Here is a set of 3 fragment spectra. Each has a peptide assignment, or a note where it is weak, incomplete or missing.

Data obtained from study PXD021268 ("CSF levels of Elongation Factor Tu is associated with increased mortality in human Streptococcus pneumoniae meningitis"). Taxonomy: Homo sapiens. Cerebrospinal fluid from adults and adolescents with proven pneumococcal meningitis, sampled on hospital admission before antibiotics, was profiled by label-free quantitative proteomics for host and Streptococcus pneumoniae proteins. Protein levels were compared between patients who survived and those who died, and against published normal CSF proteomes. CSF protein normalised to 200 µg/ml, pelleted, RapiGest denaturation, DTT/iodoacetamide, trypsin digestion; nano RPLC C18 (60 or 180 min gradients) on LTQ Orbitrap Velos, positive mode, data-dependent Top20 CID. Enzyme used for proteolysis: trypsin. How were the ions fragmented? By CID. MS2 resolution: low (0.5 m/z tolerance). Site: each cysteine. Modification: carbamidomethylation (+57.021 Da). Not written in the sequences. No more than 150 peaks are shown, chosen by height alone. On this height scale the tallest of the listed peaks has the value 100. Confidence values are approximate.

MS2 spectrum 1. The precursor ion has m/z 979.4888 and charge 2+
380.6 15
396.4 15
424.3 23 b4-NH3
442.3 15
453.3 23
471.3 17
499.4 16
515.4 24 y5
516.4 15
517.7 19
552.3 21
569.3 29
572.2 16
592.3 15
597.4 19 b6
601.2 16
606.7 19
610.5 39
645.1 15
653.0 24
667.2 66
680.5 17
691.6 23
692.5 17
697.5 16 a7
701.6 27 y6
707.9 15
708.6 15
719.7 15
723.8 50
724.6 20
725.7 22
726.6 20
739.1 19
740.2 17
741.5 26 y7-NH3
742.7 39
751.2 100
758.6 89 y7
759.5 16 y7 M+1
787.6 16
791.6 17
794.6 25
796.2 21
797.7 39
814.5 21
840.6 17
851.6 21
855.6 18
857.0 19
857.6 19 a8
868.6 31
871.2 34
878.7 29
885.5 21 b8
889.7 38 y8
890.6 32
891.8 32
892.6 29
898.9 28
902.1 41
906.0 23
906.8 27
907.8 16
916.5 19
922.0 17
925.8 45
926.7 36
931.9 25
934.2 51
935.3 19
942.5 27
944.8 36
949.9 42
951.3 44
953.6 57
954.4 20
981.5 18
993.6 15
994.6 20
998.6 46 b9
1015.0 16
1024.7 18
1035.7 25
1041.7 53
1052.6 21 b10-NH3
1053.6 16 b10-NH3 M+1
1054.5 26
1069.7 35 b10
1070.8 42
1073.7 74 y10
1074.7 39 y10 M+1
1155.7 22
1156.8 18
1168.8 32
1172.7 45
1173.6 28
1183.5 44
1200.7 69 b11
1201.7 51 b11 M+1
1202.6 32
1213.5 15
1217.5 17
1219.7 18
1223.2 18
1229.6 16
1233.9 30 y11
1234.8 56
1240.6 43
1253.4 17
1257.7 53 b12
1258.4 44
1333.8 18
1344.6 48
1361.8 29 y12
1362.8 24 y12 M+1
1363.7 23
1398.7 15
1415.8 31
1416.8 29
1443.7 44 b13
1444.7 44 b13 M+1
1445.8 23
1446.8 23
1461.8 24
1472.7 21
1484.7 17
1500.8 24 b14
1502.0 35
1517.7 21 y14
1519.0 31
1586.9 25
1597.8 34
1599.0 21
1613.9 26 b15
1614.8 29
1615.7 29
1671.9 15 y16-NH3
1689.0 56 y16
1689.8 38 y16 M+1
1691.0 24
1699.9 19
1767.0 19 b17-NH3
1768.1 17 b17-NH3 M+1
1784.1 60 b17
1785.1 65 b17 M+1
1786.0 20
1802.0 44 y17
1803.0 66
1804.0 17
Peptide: RLGNGVQCLAMGWGLLGR
How sure: 99%
Not ruled out: none found
Elemental formula: C84H140N28O22S2
Cleavages seen: 14 of 17
Precursor neutral mass: 1956.963 Da

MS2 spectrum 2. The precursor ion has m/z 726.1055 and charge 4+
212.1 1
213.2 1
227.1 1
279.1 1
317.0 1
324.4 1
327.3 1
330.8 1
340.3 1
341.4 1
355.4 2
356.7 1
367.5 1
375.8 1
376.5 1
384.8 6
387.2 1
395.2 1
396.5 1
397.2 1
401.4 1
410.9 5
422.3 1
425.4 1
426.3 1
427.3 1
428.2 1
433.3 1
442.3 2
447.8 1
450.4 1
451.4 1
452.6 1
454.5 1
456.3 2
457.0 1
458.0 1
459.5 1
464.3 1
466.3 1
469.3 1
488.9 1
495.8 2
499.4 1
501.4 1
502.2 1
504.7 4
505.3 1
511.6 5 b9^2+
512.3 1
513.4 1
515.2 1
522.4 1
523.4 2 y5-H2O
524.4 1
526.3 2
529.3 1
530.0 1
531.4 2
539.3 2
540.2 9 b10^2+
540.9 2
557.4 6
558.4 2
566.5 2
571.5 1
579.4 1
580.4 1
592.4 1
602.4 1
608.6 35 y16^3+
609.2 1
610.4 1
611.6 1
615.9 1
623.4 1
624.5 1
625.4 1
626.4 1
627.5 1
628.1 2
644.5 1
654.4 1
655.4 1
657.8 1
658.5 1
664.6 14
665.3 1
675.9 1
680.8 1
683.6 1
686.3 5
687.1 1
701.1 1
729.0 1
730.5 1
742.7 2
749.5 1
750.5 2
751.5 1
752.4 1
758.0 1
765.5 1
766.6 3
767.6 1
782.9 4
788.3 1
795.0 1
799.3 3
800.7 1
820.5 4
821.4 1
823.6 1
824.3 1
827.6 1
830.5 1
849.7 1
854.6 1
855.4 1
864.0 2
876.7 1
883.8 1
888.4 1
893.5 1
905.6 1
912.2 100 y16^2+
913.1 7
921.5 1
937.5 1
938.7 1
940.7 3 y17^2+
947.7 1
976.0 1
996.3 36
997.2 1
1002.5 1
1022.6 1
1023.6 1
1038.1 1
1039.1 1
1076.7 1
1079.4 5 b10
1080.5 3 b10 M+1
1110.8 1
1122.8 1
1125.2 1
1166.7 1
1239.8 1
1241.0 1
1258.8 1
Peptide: RCSQDCGTGGPSTLQYRLLPLPLGVR
How sure: 60%
Not ruled out: none found
Precursor neutral mass: 2900.393 Da

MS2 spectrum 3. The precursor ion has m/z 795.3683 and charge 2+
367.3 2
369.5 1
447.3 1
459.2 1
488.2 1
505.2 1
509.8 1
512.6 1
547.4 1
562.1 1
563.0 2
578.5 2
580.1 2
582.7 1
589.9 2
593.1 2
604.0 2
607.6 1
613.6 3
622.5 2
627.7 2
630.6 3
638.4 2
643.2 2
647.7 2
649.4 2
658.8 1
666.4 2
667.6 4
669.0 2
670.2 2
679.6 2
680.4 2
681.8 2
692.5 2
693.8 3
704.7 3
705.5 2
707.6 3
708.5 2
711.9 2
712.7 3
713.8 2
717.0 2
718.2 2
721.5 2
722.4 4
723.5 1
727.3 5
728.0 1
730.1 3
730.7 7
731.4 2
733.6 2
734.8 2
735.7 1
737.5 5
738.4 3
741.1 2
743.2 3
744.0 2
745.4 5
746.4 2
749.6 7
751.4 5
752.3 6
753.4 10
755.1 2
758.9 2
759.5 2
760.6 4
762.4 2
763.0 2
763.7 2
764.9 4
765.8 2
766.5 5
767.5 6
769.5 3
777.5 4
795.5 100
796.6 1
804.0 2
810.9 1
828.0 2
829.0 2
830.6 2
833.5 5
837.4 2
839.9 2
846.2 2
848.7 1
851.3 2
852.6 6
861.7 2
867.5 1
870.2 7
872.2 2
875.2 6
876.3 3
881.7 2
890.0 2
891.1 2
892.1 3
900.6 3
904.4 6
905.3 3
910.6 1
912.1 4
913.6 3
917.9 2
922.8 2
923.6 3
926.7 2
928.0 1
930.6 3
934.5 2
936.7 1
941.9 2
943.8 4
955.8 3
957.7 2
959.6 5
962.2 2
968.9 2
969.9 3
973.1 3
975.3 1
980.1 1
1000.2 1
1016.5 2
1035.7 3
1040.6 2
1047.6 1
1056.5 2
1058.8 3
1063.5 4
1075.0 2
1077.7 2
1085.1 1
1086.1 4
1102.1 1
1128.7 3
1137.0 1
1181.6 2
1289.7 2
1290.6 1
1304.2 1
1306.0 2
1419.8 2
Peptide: not identified
Precursor neutral mass: 1588.722 Da